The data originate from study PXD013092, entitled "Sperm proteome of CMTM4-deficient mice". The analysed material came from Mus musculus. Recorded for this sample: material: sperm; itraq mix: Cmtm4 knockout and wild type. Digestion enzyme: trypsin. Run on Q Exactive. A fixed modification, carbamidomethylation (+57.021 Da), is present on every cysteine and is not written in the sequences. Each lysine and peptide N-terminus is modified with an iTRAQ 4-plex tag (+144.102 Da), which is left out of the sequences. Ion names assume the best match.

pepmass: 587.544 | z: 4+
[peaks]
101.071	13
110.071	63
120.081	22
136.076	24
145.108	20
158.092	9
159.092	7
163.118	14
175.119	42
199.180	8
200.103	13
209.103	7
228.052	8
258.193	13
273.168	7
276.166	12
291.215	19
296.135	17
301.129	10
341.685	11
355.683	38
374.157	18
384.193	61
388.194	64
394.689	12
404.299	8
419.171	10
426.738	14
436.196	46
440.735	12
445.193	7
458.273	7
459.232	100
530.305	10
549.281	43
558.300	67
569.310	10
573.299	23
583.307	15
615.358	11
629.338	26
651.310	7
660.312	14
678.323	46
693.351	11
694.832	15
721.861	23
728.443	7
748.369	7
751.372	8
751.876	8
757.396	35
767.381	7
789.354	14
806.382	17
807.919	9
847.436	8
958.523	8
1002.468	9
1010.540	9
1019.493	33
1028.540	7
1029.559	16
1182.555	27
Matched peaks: y1 +R = 175.119 | y2 +T = 276.166 | y3 +C = 436.196 | y4 +I = 549.281 | y5 +E = 678.323 | y6 +Q = 806.382 | y9 +GGV = 1019.493 | y10 +Y = 1182.555 | y11 2+ +H = 660.312 | b2 +GA = 273.168 | b3 +D = 388.194 | b4 +A = 459.232 | b5 +V = 558.300 | b6 +A = 629.338 | b7 +Q = 757.396 | b10 +ISA = 1028.540 | b11 2+ +H = 583.307 | b13 2+ +YG = 693.351 | b14 2+ +G = 721.861 | y1-NH3 = 158.092 | y3-NH3 = 419.171 | y6-NH3 = 789.354 | y6-H2O 2+ = 394.689 | y9-NH3 = 1002.468 | y11-H2O 2+ = 651.310 | b10-H2O = 1010.540 | a5 = 530.305 | AQ internal = 200.103 | AH internal = 209.103 | SAH internal = 296.135 | HY internal = 301.129 | Q immonium = 101.071 | H immonium = 110.071 | Y immonium = 136.076 | whole tag = 145.108
Possible peptides:
1. GADAVAQISAHYGGVQEICTR (confidence 0.99)
Modifications: only the fixed ones | Elemental formula: C96[13C]3H159N30[15N]O33S | Calculated monoisotopic mass: 2346.1508 Da | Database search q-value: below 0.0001 | From protein: Plasma membrane calcium-transporting ATPase 4 (Atp2b4, Q6Q477) | Neutral mass: 2346.147 Da